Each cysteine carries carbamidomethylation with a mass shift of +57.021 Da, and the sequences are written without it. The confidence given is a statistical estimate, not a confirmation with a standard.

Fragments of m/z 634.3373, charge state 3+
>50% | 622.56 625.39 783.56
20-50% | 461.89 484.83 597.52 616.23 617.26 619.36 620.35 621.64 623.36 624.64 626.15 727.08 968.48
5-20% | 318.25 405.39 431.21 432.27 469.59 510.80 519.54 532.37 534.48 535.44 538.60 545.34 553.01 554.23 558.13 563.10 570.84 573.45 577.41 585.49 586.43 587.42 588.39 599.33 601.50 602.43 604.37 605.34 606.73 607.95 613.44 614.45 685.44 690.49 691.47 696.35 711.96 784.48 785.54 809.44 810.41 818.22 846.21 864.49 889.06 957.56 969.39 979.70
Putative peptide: PNAVATAAILDSSASTINGK - secure
Molecular formula: C80H137N23O30
Theoretical neutral mass: 1899.9902 Da
Precursor mass error: -0.1 ppm
Bonds covered: 11 of 19
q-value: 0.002
Source protein: 23 kDa subunit of oxygen evolving system of photosystem II (KP509_04G078400, A0A8T2UUK2)
Residues: 190-209
Order not shown by the fragments: P1-T6, N18-K20
Peak annotations:
b7	625.39
b17-H2O++	783.56
b13-H2O++	597.52
y6	619.36
b10++	461.89
b6	554.23
b9	809.44
b8	696.35
y7	690.49
y3	318.25
y9	864.49
y5	532.37
b15++	685.44
b11++	519.54
b9 iso1	810.41
y4	431.21

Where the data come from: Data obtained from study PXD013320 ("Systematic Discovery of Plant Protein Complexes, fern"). In terms of species, the sample is from Ceratopteris richardii. Conditions of this sample: run type: fraction series; material: frond extract; extract: native extract, size exclusion chromatography. The digest was prepared with trypsin. The mass spectrometer used for acquisition was Orbitrap Fusion. Fragment m/z values are accurate only to about 0.5.